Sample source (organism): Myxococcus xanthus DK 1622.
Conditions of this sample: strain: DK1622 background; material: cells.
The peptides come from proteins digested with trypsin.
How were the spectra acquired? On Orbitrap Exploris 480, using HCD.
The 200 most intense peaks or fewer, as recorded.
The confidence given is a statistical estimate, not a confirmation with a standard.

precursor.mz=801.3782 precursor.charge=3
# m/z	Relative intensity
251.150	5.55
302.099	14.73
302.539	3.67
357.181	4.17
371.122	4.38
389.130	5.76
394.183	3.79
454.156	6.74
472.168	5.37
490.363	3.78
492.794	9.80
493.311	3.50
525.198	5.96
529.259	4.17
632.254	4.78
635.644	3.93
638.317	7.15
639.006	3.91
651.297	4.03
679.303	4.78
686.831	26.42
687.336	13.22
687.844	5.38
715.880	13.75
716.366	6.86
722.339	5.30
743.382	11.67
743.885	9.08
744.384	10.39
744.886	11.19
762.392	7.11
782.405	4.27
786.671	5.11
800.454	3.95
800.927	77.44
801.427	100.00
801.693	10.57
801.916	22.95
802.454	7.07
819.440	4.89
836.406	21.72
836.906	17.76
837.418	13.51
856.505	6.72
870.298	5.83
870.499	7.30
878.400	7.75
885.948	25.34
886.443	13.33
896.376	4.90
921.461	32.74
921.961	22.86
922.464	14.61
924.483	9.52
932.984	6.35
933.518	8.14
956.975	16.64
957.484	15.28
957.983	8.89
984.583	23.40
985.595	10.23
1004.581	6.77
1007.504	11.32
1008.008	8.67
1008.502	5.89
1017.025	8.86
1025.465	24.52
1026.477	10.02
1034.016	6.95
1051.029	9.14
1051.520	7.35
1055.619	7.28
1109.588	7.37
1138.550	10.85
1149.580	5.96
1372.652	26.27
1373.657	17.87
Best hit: DDASTAAVADLPHIFAQMNQMR [confident, 99%]
Mods: none; Mass error: -1.1 ppm; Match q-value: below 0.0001; Residues whose order the peaks leave open: D1-A3, A9-D10, A16-Q17, M18-R22
What each peak is:
- 679.303: y5
- 878.400: y7
- 1025.465: y8
- 1138.550: y9
- 638.317: y10^2
- 1372.652: y11
- 686.831: y11^2
- 743.382: y12^2
- 836.406: y14^2
- 885.948: y15^2
- 921.461: y16^2
- 956.975: y17^2
- 1007.504: y18^2
- 1051.029: y19^2
- 302.099: b3
- 389.130: b4
- 632.254: b7
- 371.122: b4-H2O
- 472.168: b5-H2O
- 251.150: internal-HI
- 687.336: y11^2 M+1
- 687.844: y11^2 M+2
- 743.885: y12^2 M+1
- 744.384: y12^2 M+2
- 744.886: y12^2 M+3
- 836.906: y14^2 M+1
- 886.443: y15^2 M+1
- 921.961: y16^2 M+1
- 922.464: y16^2 M+2
- 957.484: y17^2 M+1
- 957.983: y17^2 M+2
- 1008.008: y18^2 M+1
- 1008.502: y18^2 M+2
- 1026.477: y8 M+1
- 1373.657: y11 M+1